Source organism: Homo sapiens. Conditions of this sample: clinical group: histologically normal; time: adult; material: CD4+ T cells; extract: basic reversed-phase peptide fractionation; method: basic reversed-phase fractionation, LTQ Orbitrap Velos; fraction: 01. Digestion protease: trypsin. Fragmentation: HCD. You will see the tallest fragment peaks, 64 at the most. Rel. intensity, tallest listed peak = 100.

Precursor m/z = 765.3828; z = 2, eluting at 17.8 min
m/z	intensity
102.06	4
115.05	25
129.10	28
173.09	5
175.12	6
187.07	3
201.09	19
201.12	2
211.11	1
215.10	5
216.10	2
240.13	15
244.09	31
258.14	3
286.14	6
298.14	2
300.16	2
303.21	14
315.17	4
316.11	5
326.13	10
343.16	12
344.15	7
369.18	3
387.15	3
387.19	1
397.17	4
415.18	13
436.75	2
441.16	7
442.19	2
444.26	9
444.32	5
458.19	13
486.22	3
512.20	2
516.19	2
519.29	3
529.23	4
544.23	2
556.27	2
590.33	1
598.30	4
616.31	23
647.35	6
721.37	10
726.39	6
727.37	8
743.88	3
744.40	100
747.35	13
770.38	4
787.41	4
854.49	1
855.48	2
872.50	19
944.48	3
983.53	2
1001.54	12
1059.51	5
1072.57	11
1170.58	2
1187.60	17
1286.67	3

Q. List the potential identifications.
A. [Carbamyl]-AEVDAEKPGATDRK (0.99)

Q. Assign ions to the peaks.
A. y_2 +RK at 303.21 | y_4 +TD at 519.29 | y_5 +A at 590.33 | y_6 +G at 647.35 | y_7 +P at 744.40 | y_8 +K at 872.50 | y_8(2+) at 436.75 | y_9 +E at 1001.54 | y_10 +A at 1072.57 | y_11 +D at 1187.60 | y_12 +V at 1286.67 | b_1 +[Carbamyl]-A at 115.05 | b_2 +E at 244.09 | b_3 +V at 343.16 | b_4 +D at 458.19 | b_5 +A at 529.23 | y_1-18 at 129.10 | y_7-18 at 726.39 | y_7-17 at 727.37 | y_8-18 at 854.49 | y_9-18 at 983.53 | y_11-17 at 1170.58 | a_2 at 216.10 | a_3 at 315.17 | int(AT) at 173.09 | int(DA) at 187.07 | int(AE) at 201.09 | int(VD) at 215.10 | int(EK-18) at 240.13 | int(EK) at 258.14 | int(VDA) at 286.14 | int(DAE) at 316.11 | int(EVD-18) at 326.13 | int(EVD) at 344.15 | int(EVDA) at 415.18 | int(PGATD) at 442.19 | int(PGATDR) at 598.30 | Imm-E at 102.06

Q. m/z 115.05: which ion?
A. The signal at m/z 115.05 corresponds to b_1, namely the first residue (A), charge 1+.

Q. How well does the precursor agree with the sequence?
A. +1.9 ppm, based on a calculated m/z of 765.3814.

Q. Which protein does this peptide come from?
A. Rho guanine nucleotide exchange factor 1 (ARHGEF1, Q92888), residues 289 to 302.